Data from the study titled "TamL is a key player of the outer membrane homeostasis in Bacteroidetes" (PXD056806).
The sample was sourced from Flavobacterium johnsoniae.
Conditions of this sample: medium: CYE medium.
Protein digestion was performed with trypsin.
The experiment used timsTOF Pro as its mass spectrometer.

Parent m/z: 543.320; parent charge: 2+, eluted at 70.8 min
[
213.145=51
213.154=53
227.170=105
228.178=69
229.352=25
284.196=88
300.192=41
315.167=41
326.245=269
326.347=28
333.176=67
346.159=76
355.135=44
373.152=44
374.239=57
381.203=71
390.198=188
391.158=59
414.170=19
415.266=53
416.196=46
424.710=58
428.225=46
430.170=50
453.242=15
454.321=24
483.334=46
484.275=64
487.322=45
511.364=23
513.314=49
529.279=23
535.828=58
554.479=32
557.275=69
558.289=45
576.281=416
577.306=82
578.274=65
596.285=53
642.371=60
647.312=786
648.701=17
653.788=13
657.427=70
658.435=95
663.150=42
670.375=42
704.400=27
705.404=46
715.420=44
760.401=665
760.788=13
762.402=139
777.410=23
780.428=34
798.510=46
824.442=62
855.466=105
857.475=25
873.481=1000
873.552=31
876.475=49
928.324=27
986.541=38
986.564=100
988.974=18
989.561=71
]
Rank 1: VILLAWGEGK
Est. probability: 0.99
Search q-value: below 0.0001 | Measured neutral mass: 1084.625 Da | Residues the ladder does not order: E8-K10
Peak assignments:
873.481  y8
647.312  y6
760.401  y7
576.281  y5
326.245  b3
390.198  y4
855.466  y8-H2O
986.564  y9
333.176  y3
430.170  int. WGEG
373.152  int. WGE
315.167  y3-H2O